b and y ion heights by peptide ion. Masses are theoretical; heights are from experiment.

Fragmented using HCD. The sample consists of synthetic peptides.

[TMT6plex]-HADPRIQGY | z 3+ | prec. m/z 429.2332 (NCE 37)
182.081=290 [y1]
184.118=230 [b1(2+)]
219.637=50 [b2(2+)]
239.103=80 [y2]
277.150=310 [b3(2+)]
367.229=699 [b1]
403.727=110 [b5(2+)]
438.266=150 [b2]
460.269=10 [b6(2+)]
552.809=10 [b8(2+)]
553.293=999 [b3]
636.346=20 [y5]
733.399=220 [y6]

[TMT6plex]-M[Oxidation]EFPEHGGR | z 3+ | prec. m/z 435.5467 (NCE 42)
175.119=430 [y1]
213.614=539 [y4(2+)]
232.140=400 [y2]
289.162=999 [y3]
326.662=140 [y6(2+)]
377.206=390 [b1]
506.248=639 [b2]
537.250=160 [b7(2+)]
555.263=350 [y5]
652.316=340 [y6]
653.317=240 [b3]
799.385=30 [y7]

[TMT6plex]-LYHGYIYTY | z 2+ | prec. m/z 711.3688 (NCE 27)
182.081=50 [y1]
283.129=170 [y2]
343.254=20 [b1]
350.703=350 [b4(2+)]
432.234=999 [b5(2+)]
446.192=50 [y3]
488.776=749 [b6(2+)]
506.318=70 [b2]
570.308=240 [b7(2+)]
620.832=150 [b8(2+)]
643.377=120 [b3]
700.398=150 [b4]
863.461=350 [b5]
976.545=300 [b6]
1139.609=90 [b7]

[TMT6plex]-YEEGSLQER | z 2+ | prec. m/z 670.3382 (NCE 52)
175.119=999 [y1]
304.162=120 [y2]
393.234=400 [b1]
432.220=70 [y3]
522.276=509 [b2]
545.304=40 [y4]
632.336=20 [y5]
651.319=310 [b3]
689.358=80 [y6]
708.340=480 [b4]
795.372=190 [b5]
818.400=30 [y7]
947.443=10 [y8]

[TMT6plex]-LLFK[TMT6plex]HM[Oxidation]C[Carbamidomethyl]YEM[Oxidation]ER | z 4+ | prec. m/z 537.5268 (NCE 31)
175.119=140 [y1]
304.162=40 [y2]
343.254=30 [b1]
366.579=340 [b5(3+)]
372.155=20 [y5(2+)]
415.591=220 [b6(3+)]
451.197=70 [y3]
452.170=30 [y6(2+)]
456.338=70 [b2]
468.935=150 [b7(3+)]
480.836=869 [b4(2+)]
523.289=50 [b8(3+)]
525.688=120 [y7(2+)]
549.365=999 [b5(2+)]
566.303=80 [b9(3+)]
580.240=140 [y4]
594.218=40 [y8(2+)]
602.284=10 [y11(3+)]
603.407=20 [b3]
615.315=50 [b10(3+)]
622.883=30 [b6(2+)]
658.329=40 [b11(3+)]
702.898=10 [b7(2+)]
743.303=220 [y5]
903.333=200 [y6]
1050.369=30 [y7]

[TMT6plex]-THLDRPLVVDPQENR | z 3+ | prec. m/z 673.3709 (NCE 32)
175.119=60 [y1]
289.162=100 [y2]
331.218=20 [b1]
348.698=10 [b4(2+)]
426.748=130 [b5(2+)]
468.277=20 [b2]
531.817=20 [b7(2+)]
581.361=40 [b3]
630.885=30 [b9(2+)]
643.316=689 [y5]
661.862=100 [y11(2+)]
688.398=999 [b10(2+)]
696.388=80 [b4]
736.925=10 [b11(2+)]
758.343=20 [y6]
775.918=10 [y13(2+)]
800.954=40 [b12(2+)]
844.447=30 [y14(2+)]
857.411=30 [y7]
865.475=80 [b13(2+)]
922.497=40 [b14(2+)]
956.480=20 [y8]
1166.616=60 [y10]

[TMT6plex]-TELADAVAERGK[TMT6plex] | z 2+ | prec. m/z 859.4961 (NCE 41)
331.218=460 [b1]
376.276=280 [y1]
433.297=470 [y2]
460.260=999 [b2]
480.295=470 [y7(2+)]
537.809=30 [y8(2+)]
573.345=450 [b3]
589.398=340 [y3]
629.869=90 [y10(2+)]
643.351=90 [b10(2+)]
644.382=220 [b4]
671.862=40 [b11(2+)]
694.391=40 [y11(2+)]
718.441=50 [y4]
759.409=849 [b5]
789.478=120 [y5]
830.446=310 [b6]
888.546=90 [y6]
929.514=170 [b7]
959.584=929 [y7]
1000.551=80 [b8]
1074.610=100 [y8]
1129.594=90 [b9]
1145.648=180 [y9]
1258.732=140 [y10]
1387.774=60 [y11]

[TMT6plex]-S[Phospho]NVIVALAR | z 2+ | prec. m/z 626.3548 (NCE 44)
175.119=999 [y1]
246.156=130 [y2]
359.240=90 [y3]
397.169=90 [b1]
430.277=160 [y4]
511.211=30 [b2]
529.346=190 [y5]
610.280=240 [b3]
642.430=200 [y6]
723.364=180 [b4]
741.498=90 [y7]
822.432=80 [b5]
855.541=120 [y8]
893.469=40 [b6]

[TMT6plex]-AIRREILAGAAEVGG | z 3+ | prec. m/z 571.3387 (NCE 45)
133.061=549 [y2]
232.129=110 [y3]
301.207=180 [b1]
363.750=310 [b4(2+)]
414.291=190 [b2]
428.272=140 [b5(2+)]
484.814=90 [b6(2+)]
541.356=110 [b7(2+)]
570.393=90 [b3]
576.874=190 [b8(2+)]
605.385=999 [b9(2+)]
640.904=959 [b10(2+)]
676.422=260 [b11(2+)]
740.943=250 [b12(2+)]
857.473=70 [y10]

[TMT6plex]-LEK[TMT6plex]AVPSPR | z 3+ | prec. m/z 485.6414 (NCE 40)
175.119=809 [y1]
272.172=220 [y2]
343.254=200 [b1]
359.204=60 [y3]
415.281=350 [b3(2+)]
450.800=999 [b4(2+)]
456.257=450 [y4]
472.297=210 [b2]
492.314=190 [y7(2+)]
500.334=899 [b5(2+)]
548.860=50 [b6(2+)]
555.325=120 [y5]
556.835=180 [y8(2+)]
592.376=230 [b7(2+)]
626.362=180 [y6]
900.592=60 [b4]
983.620=20 [y7]
999.660=60 [b5]
1112.662=50 [y8]